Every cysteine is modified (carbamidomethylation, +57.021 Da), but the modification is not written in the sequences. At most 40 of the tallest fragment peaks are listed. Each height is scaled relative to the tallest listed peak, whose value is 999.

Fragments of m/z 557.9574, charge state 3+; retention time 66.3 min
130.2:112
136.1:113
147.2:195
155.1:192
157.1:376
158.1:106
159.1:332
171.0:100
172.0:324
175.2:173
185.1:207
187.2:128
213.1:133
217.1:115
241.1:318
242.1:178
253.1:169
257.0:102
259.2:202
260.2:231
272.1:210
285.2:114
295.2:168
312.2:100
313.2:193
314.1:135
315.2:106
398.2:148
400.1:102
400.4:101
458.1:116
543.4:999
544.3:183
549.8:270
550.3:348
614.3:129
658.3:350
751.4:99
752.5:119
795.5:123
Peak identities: 543.4 = y(5), 658.3 = y(12)++, 172.0 = b(2), 241.1 = b(3)-H2O, 549.8 = y(10)++, 260.2 = y(2), 259.2 = b(3), 147.2 = y(1), 155.1 = b(2)-NH3, 544.3 = y(5) M+1, 614.3 = y(6), 187.2 = y(3)++, 136.1 = imm. Y, 751.4 = y(7)
Leading candidate: GNSVTDPSYHAGILLK (confident)
Mods: none
Chemical formula: C74H118N20O24
Precursor mass error: -7.4 ppm
Backbone bonds with an ion: 10 of 15
Observed mass: 1670.850 Da

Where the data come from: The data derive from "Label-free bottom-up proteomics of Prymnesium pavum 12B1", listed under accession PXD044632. This sample is of Prymnesium parvum origin. Conditions of this sample: strain: 12B1; material: lyophilized cell pellet; extract: tryptic peptides (urea/SDS lysate). Digestion was done with trypsin. The measurements used Orbitrap Fusion as the mass spectrometer and HCD for fragmentation. Expect fragment mass errors of up to 0.5 m/z.